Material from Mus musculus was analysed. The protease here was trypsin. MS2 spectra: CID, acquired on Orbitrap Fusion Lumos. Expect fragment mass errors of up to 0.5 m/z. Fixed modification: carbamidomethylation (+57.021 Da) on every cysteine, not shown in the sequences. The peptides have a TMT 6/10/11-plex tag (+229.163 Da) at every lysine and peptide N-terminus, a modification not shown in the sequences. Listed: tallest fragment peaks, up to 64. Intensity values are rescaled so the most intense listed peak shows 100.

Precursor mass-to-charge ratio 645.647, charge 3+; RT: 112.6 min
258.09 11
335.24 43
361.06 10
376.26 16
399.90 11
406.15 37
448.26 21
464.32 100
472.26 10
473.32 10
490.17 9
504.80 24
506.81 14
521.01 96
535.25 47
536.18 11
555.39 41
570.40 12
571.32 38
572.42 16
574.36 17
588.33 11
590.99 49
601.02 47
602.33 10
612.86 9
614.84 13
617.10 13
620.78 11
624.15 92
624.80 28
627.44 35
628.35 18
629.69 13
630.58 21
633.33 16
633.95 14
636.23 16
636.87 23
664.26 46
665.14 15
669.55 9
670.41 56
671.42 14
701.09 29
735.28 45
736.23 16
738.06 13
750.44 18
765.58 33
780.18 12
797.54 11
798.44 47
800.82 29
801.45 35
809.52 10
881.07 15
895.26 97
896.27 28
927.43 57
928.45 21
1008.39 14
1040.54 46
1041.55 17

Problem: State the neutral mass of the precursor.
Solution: That works out to 1933.919 Da: (m/z − 1.00728) × 3.

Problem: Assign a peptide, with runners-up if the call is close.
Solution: NQVVQEICAEEACR
Conf.: 0.99

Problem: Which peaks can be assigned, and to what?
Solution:
* 335.24 = y2
* 406.15 = y3
* 535.25 = y4
* 664.26 = y5
* 735.28 = y6
* 895.26 = y7
* 448.26 = y7^2+
* 1008.39 = y8
* 504.80 = y8^2+
* 633.33 = y10^2+
* 472.26 = b2
* 571.32 = b3
* 670.41 = b4
* 798.44 = b5
* 927.43 = b6
* 1040.54 = b7
* 521.01 = b7^2+
* 601.02 = b8^2+
* 636.23 = b9^2+
* 701.09 = b10^2+
* 765.58 = b11^2+
* 800.82 = b12^2+
* 881.07 = b13^2+
* 627.44 = b9-H2O^2+
* 536.18 = y4 M+1
* 572.42 = b3 M+1
* 665.14 = y5 M+1
* 671.42 = b4 M+1
* 736.23 = y6 M+1
* 896.27 = y7 M+1
* 928.45 = b6 M+1
* 1041.55 = b7 M+1

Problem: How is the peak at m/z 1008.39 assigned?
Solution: mz=1008.39; ion=y8; description=the last 8 residues (ICAEEACR), charge 1+

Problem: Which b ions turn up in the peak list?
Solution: b2, b3, b4, b5, b6, b7, b8, b9, b10, b11, b12 and b13.

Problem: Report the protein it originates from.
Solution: Collagen alpha-6(VI) chain (Col6a6, Q8C6K9), residues 603 to 616.

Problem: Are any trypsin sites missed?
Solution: None present.